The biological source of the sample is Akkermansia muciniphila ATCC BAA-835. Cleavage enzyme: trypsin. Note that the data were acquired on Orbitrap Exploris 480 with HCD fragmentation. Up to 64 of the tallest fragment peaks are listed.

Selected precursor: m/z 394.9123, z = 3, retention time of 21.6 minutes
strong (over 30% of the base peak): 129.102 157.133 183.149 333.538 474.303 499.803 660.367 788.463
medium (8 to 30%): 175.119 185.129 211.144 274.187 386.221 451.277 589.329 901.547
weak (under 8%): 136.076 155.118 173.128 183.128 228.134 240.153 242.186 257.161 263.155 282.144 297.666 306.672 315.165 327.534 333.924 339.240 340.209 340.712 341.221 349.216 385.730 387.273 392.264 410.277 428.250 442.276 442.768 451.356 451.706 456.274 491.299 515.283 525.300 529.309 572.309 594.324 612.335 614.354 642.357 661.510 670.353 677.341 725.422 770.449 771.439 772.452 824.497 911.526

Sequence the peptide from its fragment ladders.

The precursor's neutral mass is 1181.715 Da, given m/z 394.9123 and charge 3+.

We read the y series from the C-terminus, starting from water plus a proton (19.018):
y1 175.119: +156.101 = R
y2 274.187: +99.068 = V
y3 387.273: +113.086 = L/I
y4 474.303: +87.030 = S
y5 589.329: +115.026 = D
y6 660.367: +71.038 = A
y7 788.463: +128.096 = K
y8 901.547: +113.084 = L/I
Going from the last y ion to the whole peptide (MH+): 281.18 = a stretch of undetermined residues

These steps get as far as {281.18}LKADSLVR, leaving the gaps open. I and L are not distinguished.

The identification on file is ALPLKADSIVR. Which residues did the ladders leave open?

Gap 281.18 -> ALP (281.174)
The whole peptide comes to 1181.713 Da, against 1181.715 measured.

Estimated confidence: 99%
Assignments:
157.133 → a2
175.119 → y1
183.149 → int(LP-28)
185.129 → b2
211.144 → int(LP)
242.186 → int(LK)
257.161 → y2-17
274.187 → y2
315.165 → int(KAD)
333.538 → y9^3
339.240 → int(PLK)
385.730 → y7-18^2
386.221 → y7-17^2
387.273 → y3
410.277 → int(PLKA)
428.250 → int(LKAD)
442.276 → y8-18^2
442.768 → y8-17^2
451.277 → y8^2
474.303 → y4
499.803 → y9^2
525.300 → int(PLKAD)
572.309 → y5-17
589.329 → y5
612.335 → int(PLKADS)
642.357 → y6-18
660.367 → y6
770.449 → y7-18
771.439 → y7-17
788.463 → y7
901.547 → y8